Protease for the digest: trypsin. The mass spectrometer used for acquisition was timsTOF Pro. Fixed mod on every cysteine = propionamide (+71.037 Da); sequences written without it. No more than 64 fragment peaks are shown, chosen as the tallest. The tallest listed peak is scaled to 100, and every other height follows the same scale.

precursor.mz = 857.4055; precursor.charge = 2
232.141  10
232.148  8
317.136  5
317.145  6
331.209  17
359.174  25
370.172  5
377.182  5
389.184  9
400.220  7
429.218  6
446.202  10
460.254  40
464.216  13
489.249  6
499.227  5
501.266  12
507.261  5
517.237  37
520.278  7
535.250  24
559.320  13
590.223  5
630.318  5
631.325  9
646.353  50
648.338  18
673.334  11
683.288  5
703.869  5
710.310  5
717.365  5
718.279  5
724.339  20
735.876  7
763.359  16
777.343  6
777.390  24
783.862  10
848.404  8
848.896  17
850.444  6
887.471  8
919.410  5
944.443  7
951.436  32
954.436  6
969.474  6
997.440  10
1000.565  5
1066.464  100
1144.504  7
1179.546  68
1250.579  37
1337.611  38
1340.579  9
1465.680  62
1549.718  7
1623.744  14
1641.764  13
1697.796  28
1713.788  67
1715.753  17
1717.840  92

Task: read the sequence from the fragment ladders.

The precursor is at m/z 857.4055, its charge is 2+, and its neutral mass is 1712.796 Da.

We read the y series from the C-terminus, starting from water plus a proton (19.018):
y2 232.141: +213.123 = maybe G + R, or N + V; order not shown
y3 331.209: +99.068 = V
y4 460.254: +129.045 = E
y5 559.320: +99.066 = V
y6 646.353: +87.033 = S
y7 777.390: +131.037 = M
y8 951.436: +174.046 = C(+71.04)
y9 1066.464: +115.028 = D
y10 1179.546: +113.082 = L/I
y11 1250.579: +71.033 = A
y12 1337.611: +87.032 = S
y13 1465.680: +128.069 = Q
MH+ minus the last y ion: 248.12 = maybe F + T; order not shown

In the b series, reading runs from the N-terminus and begins at a proton (1.007):
b? 377.182: +376.175 = a gap (residues unknown)
b? 464.216: +87.034 = S
b? 535.250: +71.034 = A
b? 648.338: +113.088 = L/I
b? 763.359: +115.021 = D

Partial sequence: [gap 248.12]QSALDCMSVEV[gap 213.123]. Mass does not tell L from I, so L stands for either.

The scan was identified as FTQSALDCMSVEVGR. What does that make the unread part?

FT accounts for the 248.12 gap (calc. 248.116).
GR accounts for the 213.123 gap (calc. 213.123).
Whole peptide: calculated 1712.786 Da, measured 1712.796.

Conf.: firm, 99%
Peak annotations:
- y2, 232.141
- y3, 331.209
- y4, 460.254
- y5, 559.320
- y6, 646.353
- y7, 777.390
- y8, 951.436
- y9, 1066.464
- y10, 1179.546
- y11, 1250.579
- y12, 1337.611
- y13, 1465.680
- y14++, 783.862
- b3, 377.182
- b4, 464.216
- b5, 535.250
- b6, 648.338
- b7, 763.359
- y13-H2O++, 724.339
- y14-NH3, 1549.718
- b3-H2O, 359.174
- b4-H2O, 446.202
- b5-H2O, 517.237
- b6-H2O, 630.318
- b8-H2O, 919.410
- p-H2O++, 848.404
- p-NH3++, 848.896
- p, 1713.788
- internal-TQS, 317.145
- internal-QSAL, 400.220